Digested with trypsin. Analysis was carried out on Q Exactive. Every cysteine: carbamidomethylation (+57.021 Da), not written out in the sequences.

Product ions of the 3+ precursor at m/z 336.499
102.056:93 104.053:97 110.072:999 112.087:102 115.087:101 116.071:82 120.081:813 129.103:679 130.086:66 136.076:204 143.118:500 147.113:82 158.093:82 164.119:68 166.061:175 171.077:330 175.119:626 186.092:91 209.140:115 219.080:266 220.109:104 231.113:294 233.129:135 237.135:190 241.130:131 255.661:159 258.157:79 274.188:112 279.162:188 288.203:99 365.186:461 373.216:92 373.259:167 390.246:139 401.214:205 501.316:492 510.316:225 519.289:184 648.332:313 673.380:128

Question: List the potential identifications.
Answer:
#1 IDMEESKR | near certain, 99%

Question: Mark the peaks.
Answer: [(102.056, "Imm-E"), (104.053, "Imm-M"), (112.087, "Imm-R-NH3"), (158.093, "y1-NH3"), (175.119, "y1"), (373.216, "y3-NH3"), (390.246, "y3"), (519.289, "y4"), (648.332, "y5")]

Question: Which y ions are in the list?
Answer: y1, y3, y4 and y5.

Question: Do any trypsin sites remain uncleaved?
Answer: Yes: after K7 (1 in all).

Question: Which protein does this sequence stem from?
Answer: Ypt/Rab-type GTPase Rab7 (gtp-14, Q9C2L8), residues 127 to 134.